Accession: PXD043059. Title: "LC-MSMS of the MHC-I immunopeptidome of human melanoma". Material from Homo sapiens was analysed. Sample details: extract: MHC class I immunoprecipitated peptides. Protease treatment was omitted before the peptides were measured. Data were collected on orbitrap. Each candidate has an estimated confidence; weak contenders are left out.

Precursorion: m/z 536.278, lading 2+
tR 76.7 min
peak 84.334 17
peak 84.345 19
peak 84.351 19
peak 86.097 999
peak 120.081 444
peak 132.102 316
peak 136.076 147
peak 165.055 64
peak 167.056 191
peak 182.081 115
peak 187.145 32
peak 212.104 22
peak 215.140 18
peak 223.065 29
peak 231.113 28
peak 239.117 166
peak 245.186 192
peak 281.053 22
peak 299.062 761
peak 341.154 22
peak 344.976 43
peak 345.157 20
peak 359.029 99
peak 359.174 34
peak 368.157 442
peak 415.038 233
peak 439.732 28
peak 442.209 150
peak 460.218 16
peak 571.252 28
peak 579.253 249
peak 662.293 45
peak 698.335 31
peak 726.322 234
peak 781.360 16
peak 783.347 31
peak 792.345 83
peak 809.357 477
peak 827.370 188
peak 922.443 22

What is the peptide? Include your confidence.
THEPNFTII, 99%

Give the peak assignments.
132.102 is y1+ +I; 245.186 is y2+ +I; 239.117 is b2+ +TH; 368.157 is b3+ +E; 579.253 is b5+ +PN; 726.322 is b6+ +F; 827.370 is b7+ +T; 809.357 is b7-H2O+; 922.443 is b8-H2O+; 187.145 is internal-TI-CO; 212.104 is internal-PN; 215.140 is internal-TI; 359.174 is internal-PNF; 460.218 is internal-PNFT; 86.097 is imm(L/I); 120.081 is imm(F)

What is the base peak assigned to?
Peak m/z 86.097 -> imm(L/I): the immonium ion of leucine or isoleucine.